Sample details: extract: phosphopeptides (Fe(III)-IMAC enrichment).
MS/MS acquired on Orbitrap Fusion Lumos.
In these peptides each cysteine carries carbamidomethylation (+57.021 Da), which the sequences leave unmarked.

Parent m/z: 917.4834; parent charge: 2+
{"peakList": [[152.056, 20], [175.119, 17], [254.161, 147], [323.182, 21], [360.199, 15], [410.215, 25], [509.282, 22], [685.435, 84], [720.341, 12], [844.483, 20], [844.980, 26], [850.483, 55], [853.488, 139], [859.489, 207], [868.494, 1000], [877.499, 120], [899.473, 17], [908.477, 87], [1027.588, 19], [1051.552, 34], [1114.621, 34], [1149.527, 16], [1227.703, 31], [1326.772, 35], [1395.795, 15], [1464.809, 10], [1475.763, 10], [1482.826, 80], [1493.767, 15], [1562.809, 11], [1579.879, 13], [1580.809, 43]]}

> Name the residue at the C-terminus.
R, arginine.

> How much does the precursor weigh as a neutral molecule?
Mass (neutral) 1832.952 Da, computed as (m/z − 1.00728) × 2.

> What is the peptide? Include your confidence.
  RPSS[Phospho]VLSLNDLLVGQR 85%
  RPS[Phospho]SVLSLNDLLVGQR 15%
Localization is not certain.

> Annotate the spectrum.
mz,ion
175.119,y1
360.199,y3
685.435,y6
1027.588,y9
1114.621,y10
1227.703,y11
1326.772,y12
1493.767,y13
1580.809,y14
254.161,b2
720.341,b6
1149.527,b10
1395.795,y13-H3PO4
1475.763,y13-H2O
1482.826,y14-H3PO4
1579.879,y15-H3PO4
323.182,b3-H2O
410.215,b4-H3PO4
509.282,b5-H3PO4
1051.552,b10-H3PO4
868.494,precursor-H3PO4^2+
908.477,precursor-H2O^2+